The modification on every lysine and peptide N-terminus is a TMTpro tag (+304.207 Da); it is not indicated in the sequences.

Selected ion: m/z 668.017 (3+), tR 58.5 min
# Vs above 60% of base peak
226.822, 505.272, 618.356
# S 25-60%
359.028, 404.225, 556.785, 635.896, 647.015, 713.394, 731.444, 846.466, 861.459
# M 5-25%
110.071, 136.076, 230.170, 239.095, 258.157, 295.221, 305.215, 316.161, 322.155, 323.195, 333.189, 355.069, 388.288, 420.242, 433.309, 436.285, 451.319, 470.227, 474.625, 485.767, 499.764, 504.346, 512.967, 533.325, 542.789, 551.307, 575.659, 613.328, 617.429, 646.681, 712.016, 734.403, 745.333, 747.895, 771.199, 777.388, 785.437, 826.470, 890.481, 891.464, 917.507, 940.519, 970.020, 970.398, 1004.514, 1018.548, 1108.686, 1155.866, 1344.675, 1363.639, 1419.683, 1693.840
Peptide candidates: {"DLVNDHNIIQVDM[Oxidation]R": "secure"}
Modifications: oxidation on M13
Formula: C78[13C]7H141N23[15N]2O28S
Calculated monoisotopic mass: 2001.0274 Da
Bond coverage: 7 of 13
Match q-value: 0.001
Neutral mass: 2001.029 Da
Peak identities: 322.155 [y2]; 777.388 [y6]; 890.481 [y7]; 1004.514 [y8]; 420.242 [b1]; 533.325 [b2]; 861.459 [b5]; 499.764 [b6^2+]; 556.785 [b7^2+]; 613.328 [b8^2+]; 258.157 [y2-CH4SO]; 713.394 [y6-CH4SO]; 940.519 [y8-CH4SO]; 646.681 [parent-CH4SO^3+]; 110.071 [H immonium]; 305.215 [tag ion]; 647.015 [parent-CH4SO^3+ M+1]

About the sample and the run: Peptides were produced with trypsin as the protease. What were the spectra measured on? Orbitrap Fusion Lumos.